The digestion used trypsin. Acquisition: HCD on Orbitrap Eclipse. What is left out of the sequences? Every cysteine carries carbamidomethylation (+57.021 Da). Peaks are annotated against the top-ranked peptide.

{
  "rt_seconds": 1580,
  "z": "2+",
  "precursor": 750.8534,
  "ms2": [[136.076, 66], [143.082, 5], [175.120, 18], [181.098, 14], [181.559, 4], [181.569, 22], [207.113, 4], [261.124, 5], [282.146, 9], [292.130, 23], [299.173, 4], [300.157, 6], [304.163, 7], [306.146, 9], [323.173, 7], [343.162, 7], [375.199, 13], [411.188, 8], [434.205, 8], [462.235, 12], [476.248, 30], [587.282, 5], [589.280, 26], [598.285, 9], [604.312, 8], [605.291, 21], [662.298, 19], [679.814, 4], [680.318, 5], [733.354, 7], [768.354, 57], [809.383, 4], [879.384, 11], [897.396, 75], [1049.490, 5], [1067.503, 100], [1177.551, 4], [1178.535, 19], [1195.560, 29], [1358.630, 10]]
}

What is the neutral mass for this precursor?
The expression (m/z − 1.00728) × 2 evaluates to 1499.692 Da.

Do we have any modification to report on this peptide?
Yes. To be listed: acetylation on K5.

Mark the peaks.
- y(1) +R, 175.12
- y(2) +E, 304.16
- y(3) +A, 375.20
- y(4) +T, 476.25
- y(5) +E, 605.29
- y(6) +Y, 768.35
- y(7) +E, 897.40
- y(8) +K[Acetyl], 1067.50
- y(9) +Q, 1195.56
- y(9) 2+, 598.29
- y(10) +Y, 1358.63
- y(10) 2+, 679.81
- b(2) +AA, 143.08
- b(3) +Y, 306.15
- b(4) +Q, 434.21
- b(5) +K[Acetyl], 604.31
- b(6) +E, 733.35
- y(8)-H2O, 1049.49
- y(9)-H2O, 1177.55
- y(9)-NH3, 1178.54
- y(9)-H2O 2+, 589.28
- b(5)-NH3, 587.28
- b(7)-NH3, 879.38
- internal-K[Acetyl]E-H2O, 282.15
- internal-YQ, 292.13
- internal-QK[Acetyl], 299.17
- internal-K[Acetyl]E, 300.16
- internal-YQK[Acetyl], 462.24
- imm(Y), 136.08
- y(10) 2+ 13C, 680.32

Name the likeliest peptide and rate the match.
- AAYQK[Acetyl]EYETAER | 99%

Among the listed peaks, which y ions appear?
y1, y2, y3, y4, y5, y6, y7, y8, y9 and y10.

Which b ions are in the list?
b2, b3, b4, b5 and b6.

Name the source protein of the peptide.
Large ribosomal subunit protein uL30A (RPL7A, P05737), residues 49 to 60; it is shared, with other genes numbering 1.

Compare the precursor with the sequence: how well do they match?
Calculated m/z: 750.8519; error: +2.0 ppm.